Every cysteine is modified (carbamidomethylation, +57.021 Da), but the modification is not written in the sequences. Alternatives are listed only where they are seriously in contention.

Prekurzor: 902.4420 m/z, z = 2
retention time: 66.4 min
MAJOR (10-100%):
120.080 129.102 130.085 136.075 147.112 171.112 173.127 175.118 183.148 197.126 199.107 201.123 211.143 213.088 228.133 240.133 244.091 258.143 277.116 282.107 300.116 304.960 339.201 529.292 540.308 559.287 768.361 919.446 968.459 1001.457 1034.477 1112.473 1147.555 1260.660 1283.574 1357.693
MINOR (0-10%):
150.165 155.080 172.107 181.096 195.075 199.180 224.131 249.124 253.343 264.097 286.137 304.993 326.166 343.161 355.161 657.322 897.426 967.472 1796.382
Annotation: y(12) 1357.693; b(3)-H2O 282.107; imm F 120.080; y(1) 175.118; y(9) 1034.477; b(3) 300.116; y(10) 1147.555; b(2) 213.088; y(8) 919.446; y(11) 1260.660; b(2)-H2O 195.075; b(6) 657.322
Match: DPSFPLIDSSSQNQIR
Confidence: near certain
Theoretical neutral mass: 1802.8799 Da; Explained intensity: 40%; Bond coverage: 8 of 15; Source protein: Putative RNA polymerase II subunit B1 CTD phosphatase Rpap2 (Rpap2, Q8VC34); Residues: 492-507; Organism: Mus musculus; Residues whose order the peaks leave open: D1-P2, S9-I15

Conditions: The sample was taken from Mus musculus. Sample details: material: male germ cells; fraction: fraction 1. The protein sample was treated with trypsin for digestion. The instrument was Q Exactive HF, and the fragmentation method was HCD.